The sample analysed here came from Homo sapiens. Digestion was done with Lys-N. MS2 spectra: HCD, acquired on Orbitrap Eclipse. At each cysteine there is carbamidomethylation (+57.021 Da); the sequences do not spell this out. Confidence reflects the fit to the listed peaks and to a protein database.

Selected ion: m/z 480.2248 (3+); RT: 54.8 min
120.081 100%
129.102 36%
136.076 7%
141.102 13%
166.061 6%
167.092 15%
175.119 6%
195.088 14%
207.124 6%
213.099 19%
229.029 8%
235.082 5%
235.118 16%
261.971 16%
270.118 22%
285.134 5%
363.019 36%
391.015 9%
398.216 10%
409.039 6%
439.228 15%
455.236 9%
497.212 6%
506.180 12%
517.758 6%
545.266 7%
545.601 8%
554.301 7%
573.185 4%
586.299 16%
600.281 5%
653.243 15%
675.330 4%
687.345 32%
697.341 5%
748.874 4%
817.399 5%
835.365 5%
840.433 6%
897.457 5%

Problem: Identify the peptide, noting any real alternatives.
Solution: KGCCFVTFYTR (near certain, 99%)

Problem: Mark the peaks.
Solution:
175.119 → y1 +R
439.228 → y3 +YT
586.299 → y4 +F
687.345 → y5 +T
506.180 → b4
653.243 → b5 +F
285.134 → y4-NH3²⁺
835.365 → b7-H2O
120.081 → Imm-F
136.076 → Imm-Y

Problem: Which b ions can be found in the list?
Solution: b4 and b5.

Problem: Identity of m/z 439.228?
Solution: m/z 439.228 is identified as y3, representing the last 3 residues (YTR), charge 1+.